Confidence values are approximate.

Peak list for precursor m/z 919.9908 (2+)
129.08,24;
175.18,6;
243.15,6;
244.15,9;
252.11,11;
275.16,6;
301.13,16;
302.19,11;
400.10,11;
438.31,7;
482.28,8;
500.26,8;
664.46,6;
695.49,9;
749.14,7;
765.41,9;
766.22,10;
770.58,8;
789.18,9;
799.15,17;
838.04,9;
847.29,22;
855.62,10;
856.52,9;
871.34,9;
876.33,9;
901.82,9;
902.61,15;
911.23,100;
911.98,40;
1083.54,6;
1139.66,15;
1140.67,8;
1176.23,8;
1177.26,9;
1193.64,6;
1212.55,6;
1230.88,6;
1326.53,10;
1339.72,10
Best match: ELKESLSEVEEKYKK [very strong]
Mods: none
Matched intensity: 46%
Cleavages seen: 7 of 14
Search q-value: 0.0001
From protein: Leucine-rich repeat flightless-interacting protein 2 (Lrrfip2, A0A668KLE1)
Residues: 368-382
Species: Mus musculus
Observed mass: 1837.967 Da
Residues whose order the peaks leave open: K3-E4, S5-L6, S7-E10, E11-K12
Explained peaks:
911.23: precursor-H2O²⁺
129.08: y1-H2O
799.15: y13²⁺
1139.66: y9
855.62: y14²⁺
1339.72: y11
695.49: y5
1140.67: y9+i
482.28: b4-H2O
500.26: b4
770.58: b7-NH3
438.31: y3
275.16: y2
243.15: b2

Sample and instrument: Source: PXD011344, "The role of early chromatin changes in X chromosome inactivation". The sample is from Mus musculus. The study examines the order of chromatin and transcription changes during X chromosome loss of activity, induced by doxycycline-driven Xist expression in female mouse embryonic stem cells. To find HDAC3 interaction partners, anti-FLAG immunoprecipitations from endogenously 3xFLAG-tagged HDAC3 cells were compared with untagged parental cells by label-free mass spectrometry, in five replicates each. Proteins were digested with trypsin. Spectra were recorded on Orbitrap Fusion using HCD fragmentation. The fragment scans are low resolution (about ±0.5 m/z).